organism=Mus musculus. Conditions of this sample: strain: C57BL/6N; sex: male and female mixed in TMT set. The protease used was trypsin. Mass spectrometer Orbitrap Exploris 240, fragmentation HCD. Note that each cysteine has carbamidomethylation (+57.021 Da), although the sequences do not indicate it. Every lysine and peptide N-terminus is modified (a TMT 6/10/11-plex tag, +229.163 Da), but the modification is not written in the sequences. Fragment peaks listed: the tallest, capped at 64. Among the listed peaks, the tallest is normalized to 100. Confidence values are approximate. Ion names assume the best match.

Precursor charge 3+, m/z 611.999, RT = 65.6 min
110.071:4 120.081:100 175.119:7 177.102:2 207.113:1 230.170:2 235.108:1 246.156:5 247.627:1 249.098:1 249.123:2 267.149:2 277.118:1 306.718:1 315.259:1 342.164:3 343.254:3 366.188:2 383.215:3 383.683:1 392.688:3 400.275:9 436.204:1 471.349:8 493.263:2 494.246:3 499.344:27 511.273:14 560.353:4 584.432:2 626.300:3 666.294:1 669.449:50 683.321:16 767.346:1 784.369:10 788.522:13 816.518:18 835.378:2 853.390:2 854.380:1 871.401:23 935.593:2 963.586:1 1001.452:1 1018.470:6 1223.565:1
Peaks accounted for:
175.119: y1+
246.156: y2+
383.215: y3+
511.273: y4+
626.300: y5+
683.321: y6+
342.164: y6++
784.369: y7+
392.688: y7++
871.401: y8+
436.204: y8++
1018.470: y9+
343.254: b1+
400.275: b2+
499.344: b3+
669.449: b5+
816.518: b6+
963.586: b7+
366.188: y3-NH3+
493.263: y4-H2O+
494.246: y4-NH3+
247.627: y4-NH3++
666.294: y6-NH3+
767.346: y7-NH3+
383.683: y7-H2O++
853.390: y8-H2O+
854.380: y8-NH3+
1001.452: y9-NH3+
315.259: a1+
471.349: a3+
788.522: a6+
935.593: a7+
207.113: int. FS-CO
235.108: int. FS
110.071: imm H
120.081: imm F
230.170: tag ion
What it could be: {"LGVLGFFSTGDQHAR": 0.99}
Modified residues: only the fixed ones | Elemental formula: C80[13C]4H129N22[15N]O23 | Precursor neutral mass: 1832.975 Da | Residues whose order the peaks leave open: L4-G5